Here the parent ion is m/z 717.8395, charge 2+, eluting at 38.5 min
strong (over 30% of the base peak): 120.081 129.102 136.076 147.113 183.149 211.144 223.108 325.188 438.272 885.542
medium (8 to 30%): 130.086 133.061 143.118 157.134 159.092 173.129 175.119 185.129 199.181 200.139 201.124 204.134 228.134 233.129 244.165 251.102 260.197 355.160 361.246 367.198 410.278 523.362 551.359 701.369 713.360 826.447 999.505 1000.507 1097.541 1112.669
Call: MDNTFLAQFYGK (90%)
Modified residues: none; Precursor mass error: -0.3 ppm; Explained intensity: 29%; Bonds covered: 5 of 11
Explained peaks: imm(F) at 120.081; y1-18 at 129.102; y1-17 at 130.086; imm(Y) at 136.076; y1 at 147.113; y2 at 204.134; y3 at 367.198; y6 at 713.360; y7 at 826.447

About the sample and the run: Proteins were cut into peptides with trypsin. Setup: Q Exactive HF, HCD.